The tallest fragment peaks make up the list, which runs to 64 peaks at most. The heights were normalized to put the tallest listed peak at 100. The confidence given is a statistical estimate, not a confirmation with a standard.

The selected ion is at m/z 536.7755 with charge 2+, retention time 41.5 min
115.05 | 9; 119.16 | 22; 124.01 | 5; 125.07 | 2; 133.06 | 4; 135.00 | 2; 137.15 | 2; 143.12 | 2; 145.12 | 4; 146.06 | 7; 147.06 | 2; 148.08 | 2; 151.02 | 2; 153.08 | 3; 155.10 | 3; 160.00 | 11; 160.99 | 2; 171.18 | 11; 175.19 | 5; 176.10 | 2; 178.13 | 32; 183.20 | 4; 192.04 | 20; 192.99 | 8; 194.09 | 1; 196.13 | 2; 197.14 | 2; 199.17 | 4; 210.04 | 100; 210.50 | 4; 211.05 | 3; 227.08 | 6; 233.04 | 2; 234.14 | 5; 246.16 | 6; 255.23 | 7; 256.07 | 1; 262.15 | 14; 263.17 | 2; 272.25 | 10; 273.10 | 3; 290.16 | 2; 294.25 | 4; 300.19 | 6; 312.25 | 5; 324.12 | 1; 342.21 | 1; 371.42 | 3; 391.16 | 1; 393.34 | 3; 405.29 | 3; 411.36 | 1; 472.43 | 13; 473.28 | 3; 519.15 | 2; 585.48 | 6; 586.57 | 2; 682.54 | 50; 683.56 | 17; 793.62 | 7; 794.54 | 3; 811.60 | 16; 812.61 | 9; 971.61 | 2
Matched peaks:
* 175.19 = y1
* 234.14 = a2
* 255.23 = y2-NH3
* 262.15 = b2
* 272.25 = y2
* 371.42 = y3
* 472.43 = y4
* 473.28 = y4 iso1
* 585.48 = y5
* 586.57 = y5 iso1
* 682.54 = y6
* 683.56 = y6 iso1
* 793.62 = y7-H2O
* 811.60 = y7
* 812.61 = y7 iso1
Candidates, best first:
1. TC[+57.0215]EPITVPR (confidence 0.99)
Chemical formula: C45H77N13O15S; Intensity explained: 33%; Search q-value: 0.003; Precursor neutral mass: 1071.536 Da; Specificity: one end was not made by the enzyme

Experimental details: Protease for the digest: trypsin. Fragmentation = HCD. Fragment masses are of low resolution, good to about 0.5 m/z.